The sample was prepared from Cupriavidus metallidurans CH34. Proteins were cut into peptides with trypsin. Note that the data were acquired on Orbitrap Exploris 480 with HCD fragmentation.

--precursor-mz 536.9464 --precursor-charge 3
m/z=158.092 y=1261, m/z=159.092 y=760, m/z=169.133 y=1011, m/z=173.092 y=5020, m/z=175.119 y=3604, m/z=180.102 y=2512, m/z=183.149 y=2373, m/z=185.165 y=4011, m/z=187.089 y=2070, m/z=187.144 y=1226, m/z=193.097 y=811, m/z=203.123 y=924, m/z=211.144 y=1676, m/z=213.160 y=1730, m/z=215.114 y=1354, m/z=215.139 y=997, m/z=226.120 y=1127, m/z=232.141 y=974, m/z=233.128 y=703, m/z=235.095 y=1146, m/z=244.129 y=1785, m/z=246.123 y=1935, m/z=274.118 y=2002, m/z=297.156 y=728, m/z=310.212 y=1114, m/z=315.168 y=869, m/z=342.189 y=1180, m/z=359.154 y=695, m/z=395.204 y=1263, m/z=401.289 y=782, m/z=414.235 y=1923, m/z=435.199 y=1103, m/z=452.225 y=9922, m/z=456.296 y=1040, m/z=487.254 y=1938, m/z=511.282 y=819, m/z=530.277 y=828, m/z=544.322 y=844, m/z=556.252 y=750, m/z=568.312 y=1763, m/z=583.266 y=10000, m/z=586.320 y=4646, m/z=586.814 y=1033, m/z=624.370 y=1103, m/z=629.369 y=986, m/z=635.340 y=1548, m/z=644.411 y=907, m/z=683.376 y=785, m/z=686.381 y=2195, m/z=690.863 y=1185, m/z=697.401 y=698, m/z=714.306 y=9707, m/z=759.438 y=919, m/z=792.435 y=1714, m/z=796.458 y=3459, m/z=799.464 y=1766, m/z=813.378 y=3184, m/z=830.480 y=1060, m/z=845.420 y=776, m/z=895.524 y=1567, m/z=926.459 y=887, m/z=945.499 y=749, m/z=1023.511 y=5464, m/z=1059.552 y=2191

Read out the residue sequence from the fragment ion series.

The precursor m/z of 536.9464 at charge 3+ translates to a neutral mass of 1607.817 Da.

In the y series, reading runs from the C-terminus and begins at water plus a proton (19.018):
y1 175.119: +156.101 = R
y2 232.141: +57.022 = G
y3 395.204: +163.063 = Y
y4 452.225: +57.021 = G
y5 583.266: +131.041 = M
y6 714.306: +131.040 = M
y7 813.378: +99.072 = V
y8 926.459: +113.081 = L/I
y9 1023.511: +97.052 = P
The whole peptide (MH+) lies 585.31 above the last y ion, matching an unresolved gap

Reading from the N-terminal end, the b series starts at a proton (1.007):
b2 173.092: +172.085 = a gap, perhaps A + T
b3 244.129: +71.037 = A
b4 359.154: +115.025 = D
b5 487.254: +128.100 = K
b6 586.320: +99.066 = V
b7 683.376: +97.056 = P
b8 796.458: +113.082 = L/I
b9 895.524: +99.066 = V

These steps get as far as (172.085 Da)ADKVPLVMMGYGR, leaving the gaps open. I and L are not distinguished.

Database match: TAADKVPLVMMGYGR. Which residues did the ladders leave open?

Gap 172.085 -> TA (172.085)
The whole peptide comes to 1607.816 Da, against 1607.817 measured.

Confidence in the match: 99%
Matched peaks:
y(5)	583.27
y(4)	452.23
y(6)	714.31
y(9)	1023.51
b(2)	173.09
b(6)	586.32
y(1)	175.12
b(8)	796.46
y(7)	813.38
int(PL-CO)	183.15
b(5)	487.25
int(ADKV)	414.24
b(3)	244.13
b(6)-H2O	568.31
int(PL)	211.14
b(9)	895.52
y(2)-NH3	215.11
y(3)	395.20
y(1)-NH3	158.09
b(7)++	342.19
b(3)-H2O	226.12
int(VPL)	310.21
y(4)-NH3	435.20
y(2)	232.14
y(8)	926.46
int(ADK)	315.17
b(7)	683.38
b(4)	359.15
Likely also present: VLEPLNDADKDLLR, 3+, precursor 537.63. Ions: b(2) 213.16, y(3) 401.29, y(5) 644.41, y(6) 759.44, y(8) 945.50